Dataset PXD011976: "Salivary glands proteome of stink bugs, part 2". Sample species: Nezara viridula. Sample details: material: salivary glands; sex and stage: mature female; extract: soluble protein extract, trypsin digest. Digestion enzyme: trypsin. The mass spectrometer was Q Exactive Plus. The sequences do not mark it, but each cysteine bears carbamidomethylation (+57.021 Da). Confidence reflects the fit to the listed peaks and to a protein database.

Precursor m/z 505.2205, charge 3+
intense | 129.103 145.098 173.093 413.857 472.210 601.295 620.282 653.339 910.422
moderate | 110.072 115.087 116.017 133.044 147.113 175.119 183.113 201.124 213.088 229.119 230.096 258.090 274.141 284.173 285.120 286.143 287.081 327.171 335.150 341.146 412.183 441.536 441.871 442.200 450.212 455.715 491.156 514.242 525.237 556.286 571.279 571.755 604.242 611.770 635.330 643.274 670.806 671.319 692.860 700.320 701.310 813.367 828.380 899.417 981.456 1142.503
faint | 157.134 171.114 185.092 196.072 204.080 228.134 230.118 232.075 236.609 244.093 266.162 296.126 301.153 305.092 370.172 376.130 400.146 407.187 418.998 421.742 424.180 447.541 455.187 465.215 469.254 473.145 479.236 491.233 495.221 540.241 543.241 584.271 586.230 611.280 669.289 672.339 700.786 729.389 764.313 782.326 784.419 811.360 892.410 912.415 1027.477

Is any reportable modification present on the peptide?
No, there is none to report.

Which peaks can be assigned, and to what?
mz,ion
147.113,y1 +K
284.173,y2 +H
469.254,y4 +GQ
556.286,y5 +S
653.339,y6 +P
327.171,y6 2+
813.367,y7 +C
407.187,y7 2+
910.422,y8 +P
455.715,y8 2+
981.456,y9 +A
491.233,y9 2+
643.274,y12 2+ +GSC
700.786,y13 2+ +D
229.119,b2 +LD
286.143,b3 +G
604.242,b6 +SCA
129.103,y1-H2O
266.162,y2-H2O
635.330,y6-H2O
892.410,y8-H2O
586.230,b6-H2O
201.124,a2
287.081,GSC-H2O internal
305.092,GSC internal
370.172,PSGQ internal
376.130,GSCA internal
110.072,imm H
133.044,imm C(cam)

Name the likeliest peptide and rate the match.
LDGSCAPCPSGQHK
Confidence: confident
Likely interfering peptide: TATPDQAQEVHCR (3+), giving b2 173.093, y1 175.119, b3 274.141, y2 335.150, y3 472.210, y4 571.279, y5 700.320, y6 828.380, y7 899.417, y8 1027.477, y9 1142.503